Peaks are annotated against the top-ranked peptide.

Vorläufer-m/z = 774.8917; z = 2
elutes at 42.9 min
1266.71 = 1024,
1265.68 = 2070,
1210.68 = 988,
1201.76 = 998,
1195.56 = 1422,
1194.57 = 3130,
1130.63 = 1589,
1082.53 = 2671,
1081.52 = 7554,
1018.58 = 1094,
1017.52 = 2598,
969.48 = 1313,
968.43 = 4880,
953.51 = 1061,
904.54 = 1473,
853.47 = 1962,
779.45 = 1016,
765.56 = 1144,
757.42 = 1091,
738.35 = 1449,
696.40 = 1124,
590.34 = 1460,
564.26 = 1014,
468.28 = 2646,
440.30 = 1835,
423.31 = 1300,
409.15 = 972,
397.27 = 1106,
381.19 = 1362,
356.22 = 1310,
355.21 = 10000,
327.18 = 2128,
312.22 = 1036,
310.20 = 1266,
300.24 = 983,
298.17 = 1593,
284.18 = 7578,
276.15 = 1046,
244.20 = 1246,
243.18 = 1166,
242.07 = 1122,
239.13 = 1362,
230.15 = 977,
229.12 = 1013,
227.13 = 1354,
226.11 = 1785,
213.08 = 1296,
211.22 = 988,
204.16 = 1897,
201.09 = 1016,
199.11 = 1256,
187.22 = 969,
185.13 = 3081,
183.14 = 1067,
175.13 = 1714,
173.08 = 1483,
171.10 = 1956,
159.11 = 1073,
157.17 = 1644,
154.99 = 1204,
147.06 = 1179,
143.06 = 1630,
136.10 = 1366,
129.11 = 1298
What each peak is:
147.06 y1 +K
204.16 y2 +G
564.26 y5 +M(+15.99)NV
738.35 y7 +AC
853.47 y8 +D
968.43 y9 +D
1081.52 y10 +L
1194.57 y11 +I
1265.68 y12 +A
171.10 b2 +GI
284.18 b3 +I
355.21 b4 +A
468.28 b5 +I
696.40 b7 +LD
129.11 y1-18
143.06 a2
327.18 a4
440.30 a5
356.22 b4 isotope
969.48 y9 isotope
1082.53 y10 isotope
1195.56 y11 isotope
1266.71 y12 isotope
Suggested sequence: GIIAILDDACM(+15.99)NVGK (99%)
Chemical formula: C65H113N17O22S2 | Monoisotopic mass: 1547.7688 Da | Error: +0.1 ppm | Backbone bonds with an ion: 10 of 14 | From protein: Unconventional myosin-Id (Myo1d, Q5SYD0) | Observed mass: 1547.769 Da | Stretches of unproven order: G1-I2, A9-C10, M11-V13

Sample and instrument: The sample comes from Mus musculus. Cleavage enzyme: trypsin. The peptide ions were fragmented by HCD; the mass spectrometer was Orbitrap Fusion Lumos. Expect fragment mass errors of up to 0.5 m/z.